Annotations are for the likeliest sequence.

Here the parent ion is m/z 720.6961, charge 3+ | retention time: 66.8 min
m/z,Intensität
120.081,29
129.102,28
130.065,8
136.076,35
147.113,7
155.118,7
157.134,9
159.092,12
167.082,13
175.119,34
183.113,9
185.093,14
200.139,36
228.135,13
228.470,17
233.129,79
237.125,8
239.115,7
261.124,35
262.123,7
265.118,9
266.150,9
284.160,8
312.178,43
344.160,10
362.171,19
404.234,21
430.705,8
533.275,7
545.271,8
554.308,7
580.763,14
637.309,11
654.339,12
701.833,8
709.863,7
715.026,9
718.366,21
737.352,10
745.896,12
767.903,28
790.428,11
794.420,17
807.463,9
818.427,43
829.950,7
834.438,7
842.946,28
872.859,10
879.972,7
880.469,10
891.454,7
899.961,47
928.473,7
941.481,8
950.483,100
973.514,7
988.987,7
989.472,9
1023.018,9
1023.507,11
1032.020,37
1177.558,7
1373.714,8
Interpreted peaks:
136.08 → imm(Y)
175.12 → y(1)
200.14 → int(VQ-CO)
228.14 → int(VQ)
233.13 → a(2)
237.13 → int(YT-CO)
261.12 → b(2)
265.12 → int(YT)
344.16 → b(3)-H2O
362.17 → b(3)
404.23 → y(7)(2+)
533.28 → y(9)(2+)
554.31 → y(5)
654.34 → y(11)(2+)
709.86 → y(12)-NH3(2+)
715.03 → precursor-NH3(3+)
718.37 → y(12)(2+)
767.90 → y(13)(2+)
790.43 → y(7)-NH3
807.46 → y(7)
818.43 → y(14)(2+)
891.45 → y(15)-NH3(2+)
899.96 → y(15)(2+)
941.48 → y(16)-H2O(2+)
950.48 → y(16)(2+)
1023.02 → y(17)-H2O(2+)
1023.51 → y(17)-NH3(2+)
1032.02 → y(17)(2+)
1177.56 → y(10)-NH3
Peptide: PYTYTVQLEEEPRGPPQR
Estimated probability: 99%
Modified residues: none
Elemental formula: C96H146N26O31
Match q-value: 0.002
From protein: Zinc finger protein 580 (ZNF580, Q9UK33)
Cleavage: one end was not made by the enzyme
Order not fixed by the main ion series: L8-E9, P12-R13, G14-Q17

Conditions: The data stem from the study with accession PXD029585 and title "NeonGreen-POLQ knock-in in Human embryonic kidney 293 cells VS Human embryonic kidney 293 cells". The analysed material came from Homo sapiens. Peptides were generated by digestion with trypsin. MS2 spectra: HCD, acquired on Orbitrap Exploris 480.